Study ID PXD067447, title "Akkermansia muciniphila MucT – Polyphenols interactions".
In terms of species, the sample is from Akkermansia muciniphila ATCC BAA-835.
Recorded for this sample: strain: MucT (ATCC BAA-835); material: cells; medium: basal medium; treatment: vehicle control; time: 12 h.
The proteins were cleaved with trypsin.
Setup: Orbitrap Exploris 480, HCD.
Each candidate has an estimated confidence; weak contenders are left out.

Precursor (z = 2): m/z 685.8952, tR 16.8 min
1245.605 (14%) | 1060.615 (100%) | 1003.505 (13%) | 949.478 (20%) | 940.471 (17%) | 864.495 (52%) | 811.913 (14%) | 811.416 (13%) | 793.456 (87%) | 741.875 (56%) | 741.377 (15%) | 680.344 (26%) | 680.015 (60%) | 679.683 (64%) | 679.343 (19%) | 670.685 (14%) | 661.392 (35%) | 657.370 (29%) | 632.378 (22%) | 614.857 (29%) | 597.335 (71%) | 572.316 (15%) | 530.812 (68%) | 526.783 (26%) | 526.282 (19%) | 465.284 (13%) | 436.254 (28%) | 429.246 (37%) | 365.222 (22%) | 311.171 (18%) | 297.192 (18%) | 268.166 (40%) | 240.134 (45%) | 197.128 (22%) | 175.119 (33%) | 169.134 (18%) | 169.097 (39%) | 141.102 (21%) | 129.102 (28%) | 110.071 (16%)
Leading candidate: AAPAPVAPVPAPAKN - 0.99
Molecular formula: C63H103N17O17; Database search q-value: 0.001; Organism: Akkermansia muciniphila; Measured neutral mass: 1369.776 Da; Termini: one end was not made by the enzyme; Order not shown by the fragments: P5-V6, P8-V9, P10-A11, P12-N15
Identified fragments: 141.102 (internal-AP-CO), 169.097 (internal-AP), 169.134 (internal-PV-CO), 197.128 (internal-PV), 240.134 (b3), 268.166 (internal-APV), 297.192 (internal-PAK), 311.171 (b4), 365.222 (internal-PAPV), 429.246 (y4), 436.254 (internal-PAPVA), 465.284 (internal-PAPAK), 530.812 (y11^2), 597.335 (y6), 614.857 (y13^2), 657.370 (b8-H2O), 793.456 (y8), 864.495 (y9), 1060.615 (y11)